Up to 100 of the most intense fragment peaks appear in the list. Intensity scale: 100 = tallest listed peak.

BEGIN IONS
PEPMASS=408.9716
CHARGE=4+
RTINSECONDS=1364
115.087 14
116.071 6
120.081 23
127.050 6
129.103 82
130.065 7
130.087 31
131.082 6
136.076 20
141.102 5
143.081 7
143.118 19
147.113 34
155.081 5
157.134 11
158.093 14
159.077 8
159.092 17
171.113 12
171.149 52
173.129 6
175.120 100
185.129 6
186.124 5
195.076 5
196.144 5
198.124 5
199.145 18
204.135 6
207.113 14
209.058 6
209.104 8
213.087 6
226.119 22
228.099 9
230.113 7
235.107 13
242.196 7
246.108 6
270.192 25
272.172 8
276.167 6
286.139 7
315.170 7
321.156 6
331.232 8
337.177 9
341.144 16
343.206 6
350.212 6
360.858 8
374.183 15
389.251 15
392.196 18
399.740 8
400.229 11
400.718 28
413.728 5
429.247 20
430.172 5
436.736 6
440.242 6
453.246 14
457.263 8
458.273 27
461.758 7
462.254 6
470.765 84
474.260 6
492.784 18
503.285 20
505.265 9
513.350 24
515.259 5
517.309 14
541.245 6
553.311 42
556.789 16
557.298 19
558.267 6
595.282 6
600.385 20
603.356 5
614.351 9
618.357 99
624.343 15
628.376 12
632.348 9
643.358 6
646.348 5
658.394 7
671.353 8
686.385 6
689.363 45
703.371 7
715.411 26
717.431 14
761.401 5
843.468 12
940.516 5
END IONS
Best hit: RIPADAHWEKPQGK
Probability correct: 99%
Modifications: none; Elemental formula: C73H113N23O20; Monoisotopic mass: 1631.8532 Da; Explained intensity: 28%
Peak labels:
* 129.103 = y1-H2O+
* 130.087 = y1-NH3+
* 147.113 = y1+
* 159.092 = imm W
* 175.120 = b3-H2O++
* 186.124 = y2-H2O+
* 204.135 = y2+
* 242.196 = a2+
* 270.192 = b2+
* 315.170 = y3-NH3+
* 337.177 = y8+++
* 360.858 = y9+++
* 429.247 = y4+
* 436.736 = y7++
* 505.265 = y8++
* 553.311 = b5+
* 624.343 = b6+
* 686.385 = y6+
* 761.401 = b7+

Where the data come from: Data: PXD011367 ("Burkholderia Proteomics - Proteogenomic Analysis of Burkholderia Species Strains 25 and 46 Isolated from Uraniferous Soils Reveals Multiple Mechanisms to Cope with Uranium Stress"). The sample comes from Burkholderia sp. H5.7(2011). Protease used: trypsin. The experiment used Q Exactive as its mass spectrometer.